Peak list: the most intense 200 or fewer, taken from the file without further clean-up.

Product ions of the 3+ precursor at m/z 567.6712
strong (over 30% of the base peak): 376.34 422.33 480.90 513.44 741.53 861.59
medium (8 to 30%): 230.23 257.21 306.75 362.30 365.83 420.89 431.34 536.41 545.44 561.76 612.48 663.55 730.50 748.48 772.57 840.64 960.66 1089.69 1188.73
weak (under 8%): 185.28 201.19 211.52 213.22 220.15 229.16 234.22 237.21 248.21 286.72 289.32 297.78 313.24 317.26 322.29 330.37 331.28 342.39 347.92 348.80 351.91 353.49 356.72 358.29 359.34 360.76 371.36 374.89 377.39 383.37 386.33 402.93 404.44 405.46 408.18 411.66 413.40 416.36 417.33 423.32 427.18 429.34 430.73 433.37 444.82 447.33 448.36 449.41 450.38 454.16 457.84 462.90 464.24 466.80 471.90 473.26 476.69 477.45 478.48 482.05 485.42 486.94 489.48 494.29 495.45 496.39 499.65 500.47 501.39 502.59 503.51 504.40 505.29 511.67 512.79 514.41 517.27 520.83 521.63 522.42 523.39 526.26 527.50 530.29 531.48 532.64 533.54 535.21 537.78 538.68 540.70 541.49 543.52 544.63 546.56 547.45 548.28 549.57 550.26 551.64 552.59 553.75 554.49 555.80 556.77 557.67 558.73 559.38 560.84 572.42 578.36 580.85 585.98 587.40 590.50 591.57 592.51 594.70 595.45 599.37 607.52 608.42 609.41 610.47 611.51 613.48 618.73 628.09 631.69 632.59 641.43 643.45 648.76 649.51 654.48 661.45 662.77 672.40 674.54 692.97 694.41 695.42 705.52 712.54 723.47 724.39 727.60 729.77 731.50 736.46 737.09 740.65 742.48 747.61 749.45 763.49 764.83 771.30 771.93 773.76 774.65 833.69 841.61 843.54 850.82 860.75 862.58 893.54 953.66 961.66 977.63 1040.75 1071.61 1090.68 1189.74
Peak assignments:
- 513.44: y2
- 376.34: y1
- 422.33: b7-H2O^2
- 861.59: b7
- 741.53: y4
- 480.90: b8^2
- 612.48: y3
- 663.55: b11^2
- 257.21: y2^2
- 730.50: b6-H2O
- 748.48: b6
- 1089.69: b9
- 561.76: p-H2O^3
- 1188.73: b10
- 306.75: y3^2
- 431.34: b7^2
- 545.44: b9^2
- 960.66: b8
- 420.89: y5^2
- 840.64: y5
- 536.41: b9-H2O^2
- 661.45: b5
- 843.54: b7-H2O
- 374.89: b6^2
- 514.41: y2 M+1
- 495.45: y2-H2O
- 723.47: y4-H2O
- 503.51: b3
- 742.48: y4 M+1
- 1090.68: b9 M+1
- 862.58: b7 M+1
- 377.39: y1 M+1
- 477.45: y6^2
- 471.90: b8-H2O^2
- 416.36: b2
- 613.48: y3 M+1
- 520.83: y7^2
- 590.50: b4
- 749.45: b6 M+1
- 1189.74: b10 M+1
- 731.50: b6-H2O M+1
- 961.66: b8 M+1
- 841.61: y5 M+1
- 591.57: b4 M+1
- 417.33: b2 M+1
- 504.40: b3 M+1
- 724.39: y4-H2O M+1
- 496.39: y2-H2O M+1
Plausible peptides:
* [TMT6plex]-SVSSASLVEVHK[TMT6plex] (0.99)
Modifications: a TMT 6/10/11-plex tag on the N-terminus and a TMT 6/10/11-plex tag on K12 | Elemental formula: C69[13C]8H131N17[15N]2O23 | Calculated mass: 1699.9874 Da | Precursor mass error: +2.5 ppm | Intensity explained: 72% | Backbone bonds with an ion: 10 of 11 | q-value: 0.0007 | Protein's organism: Homo sapiens | Measured neutral mass: 1699.992 Da

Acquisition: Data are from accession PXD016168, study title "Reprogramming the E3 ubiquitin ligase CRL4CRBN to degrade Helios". The sample originates from Homo sapiens. The sample: run type: fraction series; strain: Jurkat; material: cells; health: T-cell acute lymphoblastic leukemia cell line; time: 4 hours; tmt channels: vehicle (DMSO) x3, ALV1 1 µM, ALV2 1 µM; fraction: 17. The proteins underwent trypsin digestion. Peptides were fragmented with CID and the spectra were recorded on Orbitrap Fusion Lumos. Fragment m/z values are accurate only to about 0.5.